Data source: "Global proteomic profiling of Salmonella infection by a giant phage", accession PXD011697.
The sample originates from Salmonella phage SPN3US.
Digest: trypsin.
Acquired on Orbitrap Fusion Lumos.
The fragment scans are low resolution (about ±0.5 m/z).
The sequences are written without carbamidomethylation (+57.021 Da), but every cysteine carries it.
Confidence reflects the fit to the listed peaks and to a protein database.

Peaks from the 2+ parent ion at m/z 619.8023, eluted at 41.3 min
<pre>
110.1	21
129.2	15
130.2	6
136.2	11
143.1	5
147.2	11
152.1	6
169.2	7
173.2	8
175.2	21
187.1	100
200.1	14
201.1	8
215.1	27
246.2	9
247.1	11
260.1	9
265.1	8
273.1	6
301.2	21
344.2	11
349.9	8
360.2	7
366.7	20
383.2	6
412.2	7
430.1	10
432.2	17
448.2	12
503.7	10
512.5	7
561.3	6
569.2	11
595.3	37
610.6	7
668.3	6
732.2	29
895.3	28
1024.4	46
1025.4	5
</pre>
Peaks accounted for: a2 187.1, y7 1024.4, y4 595.3, y5 732.2, y6 895.3, b2 215.1, y1 175.2, Imm-H 110.1, y5++ 366.7, y3 432.2, y6++ 448.2, y8++ 569.2, b3 344.2, Imm-Y 136.2, y2 246.2, y7 13C 1025.4
Best match: TIEYHYWAR
Estimated confidence: near certain, 99%
Competing matches: none in contention
PTMs: none; Calculated mass: 1237.5880 Da; Precursor mass error: +1.6 ppm; Explained intensity: 66%; Species: Salmonella phage; Order not shown by the fragments: none